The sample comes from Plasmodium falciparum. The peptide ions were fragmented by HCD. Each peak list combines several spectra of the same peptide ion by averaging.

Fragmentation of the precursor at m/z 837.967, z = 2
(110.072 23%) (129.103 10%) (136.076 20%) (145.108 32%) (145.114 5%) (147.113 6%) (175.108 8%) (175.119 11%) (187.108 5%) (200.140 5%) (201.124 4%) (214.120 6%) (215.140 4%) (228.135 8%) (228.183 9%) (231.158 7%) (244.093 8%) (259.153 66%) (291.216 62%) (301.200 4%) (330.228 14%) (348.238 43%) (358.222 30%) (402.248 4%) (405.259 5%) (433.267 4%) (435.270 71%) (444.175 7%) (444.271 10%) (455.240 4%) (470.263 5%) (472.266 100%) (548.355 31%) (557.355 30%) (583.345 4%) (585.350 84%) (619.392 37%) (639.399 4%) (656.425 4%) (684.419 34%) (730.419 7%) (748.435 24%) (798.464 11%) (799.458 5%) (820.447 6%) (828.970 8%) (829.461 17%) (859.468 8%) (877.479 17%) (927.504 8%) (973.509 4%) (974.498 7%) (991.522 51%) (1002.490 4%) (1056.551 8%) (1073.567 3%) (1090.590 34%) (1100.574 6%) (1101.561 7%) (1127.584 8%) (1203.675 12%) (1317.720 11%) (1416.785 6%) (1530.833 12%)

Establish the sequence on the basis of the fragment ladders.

From precursor m/z 837.967 and charge 2+, the neutral mass comes to 1673.919 Da.

We read the y series from the C-terminus, starting from water plus a proton (19.018):
y1 291.216: +272.198 = K(+144.10)
y2 348.238: +57.022 = G
y3 435.270: +87.032 = S
y4 548.355: +113.085 = L/I
y5 619.392: +71.037 = A
y6 748.435: +129.043 = E
y7 877.479: +129.044 = E
y8 991.522: +114.043 = N
y9 1090.590: +99.068 = V
y10 1203.675: +113.085 = L/I
y11 1317.720: +114.045 = N
y12 1416.785: +99.065 = V
Delta mass, final y ion to intact peptide (MH+): 258.14 = N with the terminal +144.10

Reading from the N-terminal end, the b series starts at a proton (1.007):
b1 259.153: +258.146 = N with the terminal +144.10
b2 358.222: +99.069 = V
b3 472.266: +114.044 = N
b4 585.350: +113.084 = L/I
b5 684.419: +99.069 = V
b6 798.464: +114.045 = N
b7 927.504: +129.040 = E
b8 1056.551: +129.047 = E
b9 1127.584: +71.033 = A

The peptide [iTRAQ4plex]-NVNLVNEEALSGK[iTRAQ4plex] is the match, with a theoretical mass of 1673.919 Da. The mass differences alone cannot distinguish L from I.

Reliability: confident, 99%
Peak assignments: 291.216 = y1 | 348.238 = y2 | 435.270 = y3 | 548.355 = y4 | 619.392 = y5 | 748.435 = y6 | 877.479 = y7 | 991.522 = y8 | 1090.590 = y9 | 1203.675 = y10 | 1317.720 = y11 | 1416.785 = y12 | 259.153 = b1 | 358.222 = b2 | 472.266 = b3 | 585.350 = b4 | 684.419 = b5 | 798.464 = b6 | 927.504 = b7 | 1056.551 = b8 | 1127.584 = b9 | 730.419 = y6-H2O | 859.468 = y7-H2O | 973.509 = y8-H2O | 974.498 = y8-NH3 | 1073.567 = y9-NH3 | 455.240 = b3-NH3 | 231.158 = a1 | 330.228 = a2 | 444.271 = a3 | 557.355 = a4 | 656.425 = a5 | 828.970 = precursor-H2O 2+ | 829.461 = precursor-NH3 2+ | 200.140 = internal NL-CO | 201.124 = internal LS | 214.120 = internal VN | 228.135 = internal NL | 244.093 = internal NE | 444.175 = internal NEEA | 145.108 = tag ion | 799.458 = b6 13C